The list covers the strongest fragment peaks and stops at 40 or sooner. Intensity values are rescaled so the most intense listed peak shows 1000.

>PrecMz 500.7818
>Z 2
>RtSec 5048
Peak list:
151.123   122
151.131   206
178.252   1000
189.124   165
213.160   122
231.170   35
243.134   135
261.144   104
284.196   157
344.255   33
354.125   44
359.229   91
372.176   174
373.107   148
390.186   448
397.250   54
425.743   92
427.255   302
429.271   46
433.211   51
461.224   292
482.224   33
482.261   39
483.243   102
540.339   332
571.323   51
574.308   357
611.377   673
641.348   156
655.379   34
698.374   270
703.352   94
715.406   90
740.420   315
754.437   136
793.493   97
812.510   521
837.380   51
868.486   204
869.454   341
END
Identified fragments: 261.144 is y2 +EL, 390.186 is y3 +E, 461.224 is y4 +A, 574.308 is y5 +L, 703.352 is y6 +E, 427.255 is b4, 540.339 is b5 +L, 611.377 is b6 +A, 740.420 is b7 +E, 869.454 is b8 +E, 243.134 is y2-H2O, 372.176 is y3-H2O
Peptide: ALLELAEEL
Certainty: 0.99
Mods: none; Calculated monoisotopic mass: 999.5488 Da; Mass error: +0.2 ppm; Order not fixed by the main ion series: A1-L3

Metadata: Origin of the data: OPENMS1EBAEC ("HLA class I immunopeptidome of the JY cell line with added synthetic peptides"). Sample organism: Homo sapiens. Sample conditions: strain: JY cell line. The experiment did not involve protease digestion of the sample. Fragmentation technique: CID.